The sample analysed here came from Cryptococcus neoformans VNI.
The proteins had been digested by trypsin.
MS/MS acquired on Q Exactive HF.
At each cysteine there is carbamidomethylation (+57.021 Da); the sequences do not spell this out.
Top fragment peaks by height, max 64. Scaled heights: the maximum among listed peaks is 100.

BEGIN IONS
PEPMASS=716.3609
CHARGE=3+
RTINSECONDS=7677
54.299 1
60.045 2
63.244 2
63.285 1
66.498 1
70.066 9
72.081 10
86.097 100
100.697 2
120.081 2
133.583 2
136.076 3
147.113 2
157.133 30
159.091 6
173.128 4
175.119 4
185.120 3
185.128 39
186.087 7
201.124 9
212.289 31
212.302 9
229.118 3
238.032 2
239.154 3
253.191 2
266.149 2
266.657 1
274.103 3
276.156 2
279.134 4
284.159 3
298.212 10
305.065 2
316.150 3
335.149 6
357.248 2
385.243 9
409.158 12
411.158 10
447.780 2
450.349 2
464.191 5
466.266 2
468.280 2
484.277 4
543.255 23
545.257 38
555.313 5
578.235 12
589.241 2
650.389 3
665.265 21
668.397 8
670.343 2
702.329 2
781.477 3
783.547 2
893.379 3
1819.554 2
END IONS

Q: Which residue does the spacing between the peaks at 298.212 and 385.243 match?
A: A difference of 87.031 is observed; it matches serine (S), residue mass 87.032.

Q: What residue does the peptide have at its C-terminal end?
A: The residue is arginine (R).

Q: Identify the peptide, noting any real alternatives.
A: AIISPSVLASDLSDLSNECR
Match confidence: 0.99
Also possible: n/a

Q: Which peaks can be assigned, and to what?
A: 60.045 imm S; 70.066 imm P; 72.081 imm V; 86.097 imm L/I; 157.133 a2; 173.128 int. IS-CO; 175.119 y1; 185.128 b2; 201.124 int. IS; 229.118 int. DL; 266.149 int. PSV-H2O; 274.103 int. ASD; 284.159 int. PSV; 298.212 b3; 316.150 int. SDL; 335.149 y2; 357.248 a4; 385.243 b4; 464.191 y3; 468.280 int. PSVLA; 555.313 int. PSVLAS; 578.235 y4; 650.389 b7-H2O; 665.265 y5; 668.397 b7; 781.477 b8; 893.379 y7

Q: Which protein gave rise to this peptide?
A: Ribulose-phosphate 3-epimerase (CNAG_00684, J9VFE2), residues 4 to 23.

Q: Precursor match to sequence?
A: Expected m/z 716.3598; deviation +1.5 ppm.

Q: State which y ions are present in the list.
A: y1, y2, y3, y4, y5 and y7.